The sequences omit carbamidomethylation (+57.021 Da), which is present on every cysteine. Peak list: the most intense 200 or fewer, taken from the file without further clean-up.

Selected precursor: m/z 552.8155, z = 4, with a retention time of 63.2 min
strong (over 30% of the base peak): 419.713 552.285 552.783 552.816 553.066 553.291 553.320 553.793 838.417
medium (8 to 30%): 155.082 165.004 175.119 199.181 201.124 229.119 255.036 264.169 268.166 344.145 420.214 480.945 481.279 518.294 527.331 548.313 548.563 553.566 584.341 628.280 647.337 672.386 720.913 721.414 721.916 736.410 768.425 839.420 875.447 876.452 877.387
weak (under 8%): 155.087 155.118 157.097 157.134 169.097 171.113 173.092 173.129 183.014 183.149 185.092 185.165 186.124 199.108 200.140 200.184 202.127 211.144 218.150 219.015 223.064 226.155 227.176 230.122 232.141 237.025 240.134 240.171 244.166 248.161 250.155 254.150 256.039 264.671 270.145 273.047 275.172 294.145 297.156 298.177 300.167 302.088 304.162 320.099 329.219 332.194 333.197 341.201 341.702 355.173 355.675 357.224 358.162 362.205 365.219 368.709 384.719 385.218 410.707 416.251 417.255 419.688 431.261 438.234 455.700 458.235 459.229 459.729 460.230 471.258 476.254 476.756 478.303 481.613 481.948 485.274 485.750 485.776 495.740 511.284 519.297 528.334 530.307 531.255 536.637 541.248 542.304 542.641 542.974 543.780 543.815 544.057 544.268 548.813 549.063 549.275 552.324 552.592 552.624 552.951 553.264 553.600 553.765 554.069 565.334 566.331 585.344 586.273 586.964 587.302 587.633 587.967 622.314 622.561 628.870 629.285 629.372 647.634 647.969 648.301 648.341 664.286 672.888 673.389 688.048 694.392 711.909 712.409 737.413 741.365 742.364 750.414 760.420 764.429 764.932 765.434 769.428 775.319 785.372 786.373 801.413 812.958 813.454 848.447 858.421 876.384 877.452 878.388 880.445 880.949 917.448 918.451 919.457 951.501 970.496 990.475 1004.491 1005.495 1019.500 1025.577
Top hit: KPTGSLPSPSGVRKETAVPATK - very likely, 90%
Mods: none; Error: +2.5 ppm; Intensity explained: 32%; Bonds covered: 10 of 21; Measured neutral mass: 2207.233 Da; Order not shown by the fragments: K1-P2, T3-S5, G11-V18, P19-A20
Fragment matches:
ion	m/z
y2	248.161
y4	416.251
y12++	628.870
y13++	672.386
y14++	720.913
y14+++	480.945
y15++	764.429
y16++	812.958
y16+++	542.304
b2	226.155
b5	471.258
b6	584.341
b7++	341.201
b8	768.425
b8++	384.719
b21+++	688.048
y14-H2O++	711.909
b6-H2O	566.331
b7-H2O++	332.194
b8-H2O	750.414
b9-NH3	848.447
precursor-H2O++++	548.313
precursor-NH3++++	548.563
precursor++++	552.816
internal AVP	268.166
internal PAT	270.145
internal SLP	298.177
b7++ 13C	341.702
y4 13C	417.255
y14+++ 13C	481.279
y14+++ 13C2	481.613
y14+++ 13C3	481.948
y16+++ 13C	542.641
y16+++ 13C2	542.974
precursor-NH3++++ 13C	548.813
precursor-NH3++++ 13C2	549.063
precursor++++ 13C	553.066
precursor++++ 13C2	553.320
precursor++++ 13C3	553.566
b6 13C	585.344
y12++ 13C	629.372
y13++ 13C	672.888
y13++ 13C2	673.389
y14-H2O++ 13C	712.409
y14++ 13C	721.414
y14++ 13C2	721.916
y15++ 13C	764.932
y15++ 13C2	765.434
b8 13C	769.428
y16++ 13C	813.454

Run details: Species: Homo sapiens. Sample details: run type: fraction series; strain: HEK293; material: isolated nuclei; treatment: cross-linked with Azide-A-DSBSO; dose: 4 mM; extract: DBCO-enriched cross-linked peptides. Proteolysis was carried out with trypsin. Setup: Orbitrap Exploris 480, HCD.